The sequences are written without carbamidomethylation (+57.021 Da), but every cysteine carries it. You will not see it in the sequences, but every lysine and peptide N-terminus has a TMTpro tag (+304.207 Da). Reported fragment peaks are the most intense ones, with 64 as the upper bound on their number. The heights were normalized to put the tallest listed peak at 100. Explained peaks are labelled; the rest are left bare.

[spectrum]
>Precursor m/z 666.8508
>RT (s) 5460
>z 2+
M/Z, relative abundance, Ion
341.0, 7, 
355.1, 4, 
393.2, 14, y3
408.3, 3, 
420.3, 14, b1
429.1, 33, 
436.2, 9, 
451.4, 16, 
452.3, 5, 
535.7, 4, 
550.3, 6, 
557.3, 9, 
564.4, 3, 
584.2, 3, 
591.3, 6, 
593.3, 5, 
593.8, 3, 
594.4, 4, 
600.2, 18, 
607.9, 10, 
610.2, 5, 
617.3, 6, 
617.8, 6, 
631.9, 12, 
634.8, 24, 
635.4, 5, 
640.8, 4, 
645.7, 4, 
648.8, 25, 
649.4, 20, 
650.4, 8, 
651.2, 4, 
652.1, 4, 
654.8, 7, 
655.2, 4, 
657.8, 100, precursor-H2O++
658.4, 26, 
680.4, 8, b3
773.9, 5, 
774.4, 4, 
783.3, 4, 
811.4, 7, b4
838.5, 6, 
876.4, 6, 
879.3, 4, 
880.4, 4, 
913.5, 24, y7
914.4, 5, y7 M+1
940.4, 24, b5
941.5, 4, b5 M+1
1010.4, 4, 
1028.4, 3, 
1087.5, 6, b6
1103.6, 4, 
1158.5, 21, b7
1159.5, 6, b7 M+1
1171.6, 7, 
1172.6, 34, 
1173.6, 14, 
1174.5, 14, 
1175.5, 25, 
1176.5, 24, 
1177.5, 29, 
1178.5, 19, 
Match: DFLMEFAR
Match probability: 99%
Modified residues: only the fixed ones
Theoretical neutral mass: 1331.6868 Da
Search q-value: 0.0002
Observed mass: 1331.687 Da

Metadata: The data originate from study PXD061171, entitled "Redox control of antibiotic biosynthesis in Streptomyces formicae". Sample origin: Streptomyces formicae. Recorded for this sample: material: whole-cell biomass; medium: SFM agar; time: 5 days growth. Proteins were proteolysed with trypsin. The instrument in this experiment was Orbitrap Eclipse; ions were fragmented by CID. Fragments were measured at unit resolution, so match them within 0.5 m/z.